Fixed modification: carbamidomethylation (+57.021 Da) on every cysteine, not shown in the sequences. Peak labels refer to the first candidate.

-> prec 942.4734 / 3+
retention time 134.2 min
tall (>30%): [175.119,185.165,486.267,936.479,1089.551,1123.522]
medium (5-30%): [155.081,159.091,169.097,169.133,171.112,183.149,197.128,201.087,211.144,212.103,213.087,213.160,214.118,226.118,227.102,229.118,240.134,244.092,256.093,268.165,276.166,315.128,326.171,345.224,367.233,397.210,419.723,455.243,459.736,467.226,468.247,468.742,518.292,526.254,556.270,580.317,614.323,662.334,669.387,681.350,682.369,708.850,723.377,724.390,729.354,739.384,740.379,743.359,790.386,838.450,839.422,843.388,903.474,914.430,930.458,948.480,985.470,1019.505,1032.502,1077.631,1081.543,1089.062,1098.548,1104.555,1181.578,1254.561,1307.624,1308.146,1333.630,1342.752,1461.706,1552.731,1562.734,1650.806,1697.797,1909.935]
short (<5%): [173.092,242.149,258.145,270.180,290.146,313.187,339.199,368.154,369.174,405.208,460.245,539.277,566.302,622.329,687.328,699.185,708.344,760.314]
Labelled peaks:
y4++	268.165
y6	723.377
y10	1123.522
y11	1254.561
y15	1697.797
y17	1909.935
y20++	1089.062
b2	213.160
b3	270.180
y4-NH3	518.292
y13-H2O++	739.384
b4-H2O	339.199
b5-H2O	468.247
a2	185.165
prec-H2O+++	936.479
internal-LGS-H2O	240.134
internal-LGS	258.145
internal-PGIV	367.233
Plausible peptides:
- VLGSEYPGIVISDIKMPGMDGMQFLK	0.90
Modified residues: none
Chemical formula: C127H205N29O37S3
Explained intensity: 30%
Cleavages seen: 9 of 25
Another precursor seems to contribute: AAGADAVLDYAAPDLAAAVLAANDGAPVDR, charge 3, m/z 942.14; its peaks: y1 175.119, y2 290.146, y4 486.267, b7 556.270, y6 614.323, y7 729.354, y8 843.388, y9 914.430, y10 985.470, y11 1098.548

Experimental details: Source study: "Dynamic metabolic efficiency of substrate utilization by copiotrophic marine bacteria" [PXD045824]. The study's record names Alteromonas macleodii and Ruegeria pomeroyi DSS-3. Peptides were produced with trypsin as the protease. The instrument was Orbitrap Fusion.